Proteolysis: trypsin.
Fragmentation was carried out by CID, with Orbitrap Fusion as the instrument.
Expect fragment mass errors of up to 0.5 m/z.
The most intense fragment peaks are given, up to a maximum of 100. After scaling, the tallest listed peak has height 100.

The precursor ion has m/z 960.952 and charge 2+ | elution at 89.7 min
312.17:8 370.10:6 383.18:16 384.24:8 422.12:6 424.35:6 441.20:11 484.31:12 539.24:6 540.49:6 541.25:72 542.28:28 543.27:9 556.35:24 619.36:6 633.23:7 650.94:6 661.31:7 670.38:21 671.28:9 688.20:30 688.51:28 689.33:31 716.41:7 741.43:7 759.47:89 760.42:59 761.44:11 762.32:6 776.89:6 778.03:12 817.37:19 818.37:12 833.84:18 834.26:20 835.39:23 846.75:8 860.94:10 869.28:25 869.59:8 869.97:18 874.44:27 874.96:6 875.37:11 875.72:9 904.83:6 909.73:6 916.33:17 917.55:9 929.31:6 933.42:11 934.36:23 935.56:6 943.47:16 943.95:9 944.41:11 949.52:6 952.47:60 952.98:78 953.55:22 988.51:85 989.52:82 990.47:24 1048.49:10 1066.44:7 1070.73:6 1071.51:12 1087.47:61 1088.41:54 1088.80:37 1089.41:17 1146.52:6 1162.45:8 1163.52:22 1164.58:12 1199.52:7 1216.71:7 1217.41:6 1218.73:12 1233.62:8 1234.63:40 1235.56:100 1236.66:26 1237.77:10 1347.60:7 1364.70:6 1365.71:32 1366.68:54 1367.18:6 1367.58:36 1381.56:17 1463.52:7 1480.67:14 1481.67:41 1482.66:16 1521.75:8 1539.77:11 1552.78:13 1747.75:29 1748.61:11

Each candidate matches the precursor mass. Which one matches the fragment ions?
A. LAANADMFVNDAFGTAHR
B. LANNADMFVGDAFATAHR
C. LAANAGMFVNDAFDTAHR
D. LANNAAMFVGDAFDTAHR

Choice A (LAANADMFVNDAFGTAHR). The b and y ion matches total 22 for A, 6 for B, 12 for C and 11 for D.

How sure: 0.99
Matched peaks: 312.17 -> y2 | 383.18 -> y3 | 484.31 -> y4 | 541.25 -> y5 | 688.20 -> y6 | 759.47 -> y7 | 874.44 -> y8 | 988.51 -> y9 | 1087.47 -> y10 | 1234.63 -> y11 | 1365.71 -> y12 | 1480.67 -> y13 | 370.10 -> b4 | 441.20 -> b5 | 556.35 -> b6 | 933.42 -> b9 | 1162.45 -> b11 | 1233.62 -> b12 | 741.43 -> y7-H2O | 1347.60 -> y12-H2O | 424.35 -> b5-NH3 | 539.24 -> b6-NH3 | 817.37 -> b8-NH3 | 1521.75 -> b15-NH3 | 670.38 -> y6-H2O or b7-NH3 | 542.28 -> y5 isotope | 818.37 -> b8-NH3 isotope